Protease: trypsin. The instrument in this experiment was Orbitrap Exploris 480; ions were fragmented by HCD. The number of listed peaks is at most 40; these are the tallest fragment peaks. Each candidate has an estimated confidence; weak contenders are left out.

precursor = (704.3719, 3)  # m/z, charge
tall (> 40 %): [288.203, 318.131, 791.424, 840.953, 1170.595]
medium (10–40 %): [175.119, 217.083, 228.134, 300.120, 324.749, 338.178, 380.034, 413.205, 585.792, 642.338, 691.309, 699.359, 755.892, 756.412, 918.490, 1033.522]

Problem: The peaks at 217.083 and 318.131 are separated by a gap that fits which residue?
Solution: Measured gap 101.048 versus residue mass 101.048: a match to threonine (T).

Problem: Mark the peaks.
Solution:
175.119  y1
217.083  b2
228.134  internal IN
288.203  y2
300.120  b3-H2O
318.131  b3
413.205  b4-H2O
585.792  y10 2+
642.338  y11 2+
699.359  y12 2+
755.892  y13 2+
791.424  y14 2+
840.953  y15 2+
918.490  y8
1033.522  y9
1170.595  y10

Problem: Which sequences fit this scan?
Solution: TDTLVAINIHDGAHHLDLR [confident, 99%]

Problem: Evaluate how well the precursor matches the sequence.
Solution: With a calculated m/z of 704.3713, the error comes to +0.9 ppm.

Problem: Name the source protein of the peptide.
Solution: Lysosomal Pro-X carboxypeptidase (Prcp, Q7TMR0), residues 440 to 458.

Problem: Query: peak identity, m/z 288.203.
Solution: m/z 288.203 is labelled y2, which refers to the last 2 residues (LR), charge 1+.

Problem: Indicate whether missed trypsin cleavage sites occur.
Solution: None were missed.